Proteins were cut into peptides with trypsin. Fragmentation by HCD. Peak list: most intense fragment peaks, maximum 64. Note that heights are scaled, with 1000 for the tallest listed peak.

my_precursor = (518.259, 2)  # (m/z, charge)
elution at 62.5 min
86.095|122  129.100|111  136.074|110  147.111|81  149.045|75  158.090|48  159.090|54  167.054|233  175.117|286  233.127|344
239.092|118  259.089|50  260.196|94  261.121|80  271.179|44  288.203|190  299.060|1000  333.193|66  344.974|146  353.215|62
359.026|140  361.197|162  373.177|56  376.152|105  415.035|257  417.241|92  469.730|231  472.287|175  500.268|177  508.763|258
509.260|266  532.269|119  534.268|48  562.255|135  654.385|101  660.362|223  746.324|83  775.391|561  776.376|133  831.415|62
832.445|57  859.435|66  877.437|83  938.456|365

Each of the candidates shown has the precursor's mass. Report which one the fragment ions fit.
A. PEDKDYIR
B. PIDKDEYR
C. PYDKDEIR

C

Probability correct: 99%
Peak identities: 86.095 = Imm-L/I, 136.074 = Imm-Y, 158.090 = y1-17, 175.117 = y1, 233.127 = a2, 261.121 = b2, 271.179 = y2-17, 288.203 = y2, 376.152 = b3, 417.241 = y3, 469.730 = y7(2+), 509.260 = parent-18(2+), 532.269 = y4, 660.362 = y5, 775.391 = y6, 938.456 = y7